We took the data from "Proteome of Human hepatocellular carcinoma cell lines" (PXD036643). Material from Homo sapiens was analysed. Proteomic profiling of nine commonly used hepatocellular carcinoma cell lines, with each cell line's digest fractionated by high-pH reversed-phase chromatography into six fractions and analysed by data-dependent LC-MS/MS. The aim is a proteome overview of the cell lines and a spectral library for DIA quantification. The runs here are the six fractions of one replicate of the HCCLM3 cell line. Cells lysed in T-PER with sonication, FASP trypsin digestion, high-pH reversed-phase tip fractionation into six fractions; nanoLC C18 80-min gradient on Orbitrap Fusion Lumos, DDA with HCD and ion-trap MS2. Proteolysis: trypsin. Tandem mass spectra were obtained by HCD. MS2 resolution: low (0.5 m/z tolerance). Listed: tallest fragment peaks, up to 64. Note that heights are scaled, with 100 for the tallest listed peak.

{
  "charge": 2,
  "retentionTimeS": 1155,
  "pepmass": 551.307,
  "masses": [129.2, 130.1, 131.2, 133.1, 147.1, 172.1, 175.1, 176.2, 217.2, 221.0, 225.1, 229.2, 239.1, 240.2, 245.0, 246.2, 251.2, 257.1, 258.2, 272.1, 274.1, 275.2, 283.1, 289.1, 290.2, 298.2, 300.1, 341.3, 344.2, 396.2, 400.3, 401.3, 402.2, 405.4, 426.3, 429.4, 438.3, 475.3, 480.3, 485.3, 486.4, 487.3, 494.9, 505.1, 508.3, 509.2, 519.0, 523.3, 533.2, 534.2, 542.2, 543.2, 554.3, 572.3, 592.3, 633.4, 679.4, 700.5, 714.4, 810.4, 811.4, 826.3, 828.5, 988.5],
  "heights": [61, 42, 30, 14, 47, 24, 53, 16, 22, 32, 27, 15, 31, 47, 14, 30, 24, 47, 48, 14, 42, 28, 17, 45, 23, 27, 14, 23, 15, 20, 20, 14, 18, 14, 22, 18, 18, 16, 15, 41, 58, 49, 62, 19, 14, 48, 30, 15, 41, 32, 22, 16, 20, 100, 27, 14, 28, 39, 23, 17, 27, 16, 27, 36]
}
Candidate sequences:
- IC(+57.02)QKPSIQK	very strong
Molecular formula: C47H84N14O14S
Backbone bonds with an ion: 8 of 8
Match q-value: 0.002
From protein: E3 ubiquitin-protein ligase HUWE1 (HUWE1, Q7Z6Z7)
Position in protein: 698-706
Taxon: Homo sapiens
Measured neutral mass: 1100.599 Da
Peptide ends: one end was not made by the enzyme
Residues whose order the peaks leave open: none
Peaks accounted for: 572.3 = y5, 494.9 = y8 2+, 147.1 = y1, 274.1 = b2, 700.5 = y6, 988.5 = y8, 246.2 = a2, 275.2 = y2, 828.5 = y7, 811.4 = y7-NH3, 714.4 = b6, 542.2 = prec-H2O 2+, 554.3 = y5-H2O, 402.2 = b3, 810.4 = b7-NH3, 475.3 = y4